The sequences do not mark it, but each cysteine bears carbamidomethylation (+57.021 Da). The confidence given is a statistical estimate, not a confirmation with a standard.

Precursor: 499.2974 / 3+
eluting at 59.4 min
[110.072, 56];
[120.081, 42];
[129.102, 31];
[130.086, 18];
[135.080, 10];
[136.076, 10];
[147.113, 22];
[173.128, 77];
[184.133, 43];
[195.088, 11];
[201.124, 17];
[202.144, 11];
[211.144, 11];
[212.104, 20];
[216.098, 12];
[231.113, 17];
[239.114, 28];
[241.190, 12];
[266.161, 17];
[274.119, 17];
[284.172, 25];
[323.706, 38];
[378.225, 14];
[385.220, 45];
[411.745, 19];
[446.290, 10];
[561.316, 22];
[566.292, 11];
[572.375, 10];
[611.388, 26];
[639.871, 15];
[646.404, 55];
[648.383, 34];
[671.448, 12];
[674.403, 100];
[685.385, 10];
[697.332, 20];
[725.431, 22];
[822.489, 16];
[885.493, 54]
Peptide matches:
* SLFRGLPNLITHK: very high, 99%
Mods: none
Chemical formula: C69H114N20O17
Monoisotopic mass: 1494.8671 Da
Mass error: +2.2 ppm
Bonds covered: 8 of 12
Source protein: Zinc finger protein 800 (ZNF800, Q2TB10)
Organism: Homo sapiens
Neutral mass: 1494.870 Da
Residues the ladder does not order: S1-L2, F3-G5
Matched peaks:
[110.072, 56] Imm-H;
[120.081, 42] Imm-F;
[129.102, 31] y1-H2O;
[130.086, 18] y1-NH3;
[135.080, 10] ?;
[136.076, 10] ?;
[147.113, 22] y1;
[173.128, 77] a2;
[184.133, 43] ?;
[195.088, 11] ?;
[201.124, 17] b2;
[202.144, 11] ?;
[211.144, 11] int(LP);
[212.104, 20] int(PN);
[216.098, 12] ?;
[231.113, 17] ?;
[239.114, 28] int(TH);
[241.190, 12] ?;
[266.161, 17] y2-H2O;
[274.119, 17] ?;
[284.172, 25] y2;
[323.706, 38] ?;
[378.225, 14] ?;
[385.220, 45] y3;
[411.745, 19] y7^2+;
[446.290, 10] ?;
[561.316, 22] b5;
[566.292, 11] ?;
[572.375, 10] ?;
[611.388, 26] y5;
[639.871, 15] y11-NH3^2+;
[646.404, 55] a6;
[648.383, 34] y11^2+;
[671.448, 12] ?;
[674.403, 100] b6;
[685.385, 10] ?;
[697.332, 20] ?;
[725.431, 22] y6;
[822.489, 16] y7;
[885.493, 54] b8

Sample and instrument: Sample species: Homo sapiens. Sample details: strain: U2OS; treatment: hydroxyurea; time: 24 h; extract: His10-SUMO-2 conjugate purification (denaturing). Digestion was done with trypsin. Fragmented using HCD.